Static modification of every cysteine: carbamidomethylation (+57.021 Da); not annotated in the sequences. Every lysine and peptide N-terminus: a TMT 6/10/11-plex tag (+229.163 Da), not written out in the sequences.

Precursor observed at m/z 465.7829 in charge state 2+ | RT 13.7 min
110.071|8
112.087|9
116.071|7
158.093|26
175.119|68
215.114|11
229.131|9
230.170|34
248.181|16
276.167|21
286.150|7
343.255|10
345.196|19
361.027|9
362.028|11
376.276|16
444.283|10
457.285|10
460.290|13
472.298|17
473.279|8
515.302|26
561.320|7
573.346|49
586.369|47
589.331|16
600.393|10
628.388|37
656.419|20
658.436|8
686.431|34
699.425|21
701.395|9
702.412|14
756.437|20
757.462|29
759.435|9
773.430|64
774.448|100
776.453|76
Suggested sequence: DLGLAGR (90%); alternatively DIGIAGR (10%)
Leucine and isoleucine cannot be told apart here.
Formula: C37[13C]4H72N11[15N]O12
Theoretical neutral mass: 929.5497 Da
Residues the ladder does not order: none
Peaks accounted for for the leading candidate: 112.087 is imm(R-NH3), 158.093 is y1-NH3+, 175.119 is y1+, 215.114 is y2-NH3+, 230.170 is whole tag, 286.150 is y3-NH3+, 345.196 is b1+, 473.279 is y5+, 515.302 is b3+, 586.369 is y6+, 600.393 is a4+, 628.388 is b4+, 699.425 is b5+, 756.437 is b6+

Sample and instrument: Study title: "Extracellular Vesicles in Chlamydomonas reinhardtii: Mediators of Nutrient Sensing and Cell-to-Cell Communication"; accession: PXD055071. Derived from Chlamydomonas reinhardtii. Sample details: material: extracellular vesicles from culture medium. The proteins underwent trypsin digestion. Instrument: Orbitrap Fusion (fragmentation by HCD).